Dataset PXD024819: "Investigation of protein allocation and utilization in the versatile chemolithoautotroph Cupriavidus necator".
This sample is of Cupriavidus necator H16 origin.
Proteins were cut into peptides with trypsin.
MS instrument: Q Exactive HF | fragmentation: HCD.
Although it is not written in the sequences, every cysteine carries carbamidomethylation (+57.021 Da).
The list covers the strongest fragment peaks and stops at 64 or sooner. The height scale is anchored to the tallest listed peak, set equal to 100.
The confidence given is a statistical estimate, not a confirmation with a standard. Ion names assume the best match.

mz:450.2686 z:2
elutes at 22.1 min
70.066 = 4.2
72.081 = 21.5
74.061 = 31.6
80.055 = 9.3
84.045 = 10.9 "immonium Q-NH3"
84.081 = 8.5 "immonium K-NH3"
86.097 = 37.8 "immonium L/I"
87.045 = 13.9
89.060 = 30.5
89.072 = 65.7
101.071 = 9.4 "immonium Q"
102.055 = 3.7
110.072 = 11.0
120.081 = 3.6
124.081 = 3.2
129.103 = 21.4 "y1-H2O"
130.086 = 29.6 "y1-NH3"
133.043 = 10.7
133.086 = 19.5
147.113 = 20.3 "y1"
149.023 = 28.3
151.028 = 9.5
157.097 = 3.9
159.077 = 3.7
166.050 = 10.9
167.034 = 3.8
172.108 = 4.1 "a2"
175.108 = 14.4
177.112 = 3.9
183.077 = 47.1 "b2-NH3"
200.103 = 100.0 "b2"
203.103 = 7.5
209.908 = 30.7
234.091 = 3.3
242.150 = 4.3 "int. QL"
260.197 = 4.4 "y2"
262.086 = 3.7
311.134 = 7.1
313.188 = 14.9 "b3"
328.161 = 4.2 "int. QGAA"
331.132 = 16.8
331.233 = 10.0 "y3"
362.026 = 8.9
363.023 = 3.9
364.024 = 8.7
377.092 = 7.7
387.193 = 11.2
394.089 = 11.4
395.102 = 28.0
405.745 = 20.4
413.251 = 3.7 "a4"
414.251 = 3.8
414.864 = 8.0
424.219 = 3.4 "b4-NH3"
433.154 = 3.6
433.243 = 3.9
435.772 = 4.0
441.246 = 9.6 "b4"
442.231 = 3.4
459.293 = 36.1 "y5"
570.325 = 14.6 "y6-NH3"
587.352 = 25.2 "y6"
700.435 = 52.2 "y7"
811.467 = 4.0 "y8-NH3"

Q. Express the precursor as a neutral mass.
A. 898.523 Da = 2 × (m/z − 1.00728).

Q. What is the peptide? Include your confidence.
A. AQLQGAALK 0.99

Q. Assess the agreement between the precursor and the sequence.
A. The theoretical value, m/z 450.2691, yields a relative error of -1.1 ppm.

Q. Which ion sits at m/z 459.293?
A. The peak at m/z 459.293 comes from y5, that is, the last 5 residues (GAALK), charge 1+.

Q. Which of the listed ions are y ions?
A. y1, y2, y3, y5, y6 and y7.

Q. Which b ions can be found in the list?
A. b2, b3 and b4.